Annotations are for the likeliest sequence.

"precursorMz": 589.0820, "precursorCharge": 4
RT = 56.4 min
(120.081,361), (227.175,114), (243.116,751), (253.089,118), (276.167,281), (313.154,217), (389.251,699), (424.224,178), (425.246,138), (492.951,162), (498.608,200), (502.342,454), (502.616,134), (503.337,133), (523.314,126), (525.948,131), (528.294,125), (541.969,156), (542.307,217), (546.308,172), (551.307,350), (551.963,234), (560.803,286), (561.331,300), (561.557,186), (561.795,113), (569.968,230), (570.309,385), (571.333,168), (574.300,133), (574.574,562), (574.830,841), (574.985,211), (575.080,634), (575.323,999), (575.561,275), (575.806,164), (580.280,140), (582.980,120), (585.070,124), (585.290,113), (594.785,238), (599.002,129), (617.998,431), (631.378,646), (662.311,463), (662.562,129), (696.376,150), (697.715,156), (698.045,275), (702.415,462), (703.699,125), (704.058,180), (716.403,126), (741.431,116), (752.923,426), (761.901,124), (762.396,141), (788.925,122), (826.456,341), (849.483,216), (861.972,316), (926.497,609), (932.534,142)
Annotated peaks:
mz,ion
120.081,imm. F
276.167,y2
389.251,y3
425.246,y7^2
502.342,y4
551.307,b14^3
574.985,b15^3
617.998,b16^3
631.378,y5
696.376,b12^2
702.415,y6
741.431,y19^3
752.923,b13^2
826.456,b14^2
849.483,y7
861.972,b15^2
926.497,b16^2
932.534,y16-NH3^2
Shortlist:
#1 MNNIELHKQGLLLFAEILTR, high, 90%
Elemental formula: C106H177N29O29S; Error: +0.1 ppm; Matched intensity: 36%; Neutral mass: 2352.299 Da

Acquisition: Conditions of this sample: run type: standard. Fragmented by HCD. These are synthetic peptides, not a digest.